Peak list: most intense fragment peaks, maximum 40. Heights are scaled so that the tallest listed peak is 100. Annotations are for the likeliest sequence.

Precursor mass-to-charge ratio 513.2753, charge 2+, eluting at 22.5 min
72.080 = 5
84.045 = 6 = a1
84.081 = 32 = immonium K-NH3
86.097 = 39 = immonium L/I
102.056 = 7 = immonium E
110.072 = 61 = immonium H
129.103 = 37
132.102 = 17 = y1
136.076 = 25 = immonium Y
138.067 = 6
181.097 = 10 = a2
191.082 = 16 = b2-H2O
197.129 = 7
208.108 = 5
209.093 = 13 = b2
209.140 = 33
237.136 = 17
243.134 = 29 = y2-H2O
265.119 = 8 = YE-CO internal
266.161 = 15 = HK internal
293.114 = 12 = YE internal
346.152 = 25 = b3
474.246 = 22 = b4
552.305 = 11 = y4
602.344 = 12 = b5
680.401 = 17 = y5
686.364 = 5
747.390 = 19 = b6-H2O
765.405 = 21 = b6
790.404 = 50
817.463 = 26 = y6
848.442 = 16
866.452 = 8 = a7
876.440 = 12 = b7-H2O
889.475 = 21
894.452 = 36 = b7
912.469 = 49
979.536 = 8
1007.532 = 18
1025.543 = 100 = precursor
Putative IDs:
* [-17.0265]-QPHKKYEL (prob. 99%)
Modifications: cyclisation to pyroglutamate on the N-terminus | Calculated monoisotopic mass: 1024.5342 Da | Precursor error: +1.8 ppm | Share of listed intensity explained: 68% | Bond coverage: 6 of 7 | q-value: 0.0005 | Protein: Tyrosine-protein kinase ABL2 (ABL2, P42684) | Neutral mass: 1024.536 Da | Residues the ladder does not order: Q1-P2

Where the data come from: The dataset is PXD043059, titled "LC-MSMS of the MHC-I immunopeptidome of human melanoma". The biological source of the sample is Homo sapiens. Recorded for this sample: extract: MHC class I immunoprecipitated peptides. No protease was used to prepare these peptides. Run on orbitrap.